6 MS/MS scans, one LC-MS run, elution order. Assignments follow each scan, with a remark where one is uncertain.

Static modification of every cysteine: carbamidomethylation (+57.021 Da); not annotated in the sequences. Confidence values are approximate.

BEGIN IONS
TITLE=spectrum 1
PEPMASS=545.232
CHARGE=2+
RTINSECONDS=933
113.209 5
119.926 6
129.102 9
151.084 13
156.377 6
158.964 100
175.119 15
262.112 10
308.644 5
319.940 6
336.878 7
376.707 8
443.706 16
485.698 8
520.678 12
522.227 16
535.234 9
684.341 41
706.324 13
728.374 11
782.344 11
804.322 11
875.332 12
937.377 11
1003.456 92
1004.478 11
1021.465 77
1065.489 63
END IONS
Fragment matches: none made
Candidates: no confident match

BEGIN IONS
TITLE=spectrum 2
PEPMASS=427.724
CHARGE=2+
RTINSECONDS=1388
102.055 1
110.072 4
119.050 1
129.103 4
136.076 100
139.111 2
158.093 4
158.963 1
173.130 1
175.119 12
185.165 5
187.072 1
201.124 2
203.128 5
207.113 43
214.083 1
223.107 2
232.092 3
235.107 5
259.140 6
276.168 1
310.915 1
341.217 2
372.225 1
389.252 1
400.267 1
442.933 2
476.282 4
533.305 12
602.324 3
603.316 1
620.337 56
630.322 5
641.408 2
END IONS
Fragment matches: 175.12 (y1); 533.31 (y4); 620.34 (y5); 235.11 (b2); 158.09 (y1-NH3); 602.32 (y5-H2O); 603.32 (y5-NH3); 207.11 (a2); 102.06 (E immonium); 136.08 (Y immonium)
Candidates:
#1 AYSKTER (confidence 0.35)

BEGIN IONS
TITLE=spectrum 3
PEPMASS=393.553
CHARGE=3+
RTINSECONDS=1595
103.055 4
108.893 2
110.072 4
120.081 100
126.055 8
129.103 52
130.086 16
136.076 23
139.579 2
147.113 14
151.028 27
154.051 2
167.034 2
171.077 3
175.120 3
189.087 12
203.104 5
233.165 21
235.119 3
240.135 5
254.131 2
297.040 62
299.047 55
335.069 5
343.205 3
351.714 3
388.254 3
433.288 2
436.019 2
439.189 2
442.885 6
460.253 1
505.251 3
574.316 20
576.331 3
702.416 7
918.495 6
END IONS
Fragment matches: 147.11 (y1); 388.25 (y4); 574.32 (y6); 702.42 (y7); 351.71 (y7++); 918.50 (y9); 129.10 (y1-H2O); 130.09 (y1-NH3); 233.17 (a2); 120.08 (F immonium)
Candidates:
#1 FISEKGEAGIK (confidence 0.90)
Molecular formula: C53H87N13O17; Explained intensity: 49%; Bond coverage: 5 of 10

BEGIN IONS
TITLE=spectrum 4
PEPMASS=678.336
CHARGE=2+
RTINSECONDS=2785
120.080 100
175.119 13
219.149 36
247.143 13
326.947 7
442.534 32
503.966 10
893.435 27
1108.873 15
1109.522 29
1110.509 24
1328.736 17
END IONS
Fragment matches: 175.12 (y1); 893.44 (y7); 1109.52 (y9); 247.14 (b2); 219.15 (a2); 120.08 (F immonium)
Candidates:
#1 VFSESFEQINR (confidence 0.80)

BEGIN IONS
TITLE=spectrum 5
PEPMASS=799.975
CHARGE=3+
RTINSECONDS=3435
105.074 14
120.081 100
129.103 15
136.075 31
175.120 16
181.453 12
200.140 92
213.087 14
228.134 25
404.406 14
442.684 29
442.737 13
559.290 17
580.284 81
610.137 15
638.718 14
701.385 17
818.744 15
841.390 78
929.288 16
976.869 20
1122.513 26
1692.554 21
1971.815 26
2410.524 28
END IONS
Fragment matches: none made
Candidates: unidentified

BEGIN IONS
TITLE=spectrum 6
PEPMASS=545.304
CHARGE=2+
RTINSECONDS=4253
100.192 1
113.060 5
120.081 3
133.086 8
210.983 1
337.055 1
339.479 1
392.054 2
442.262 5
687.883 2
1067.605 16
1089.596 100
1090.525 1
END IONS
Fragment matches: none made
Candidates: none found

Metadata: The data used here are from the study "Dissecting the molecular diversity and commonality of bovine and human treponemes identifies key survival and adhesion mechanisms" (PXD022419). Protease: trypsin. Recorded on Q Exactive.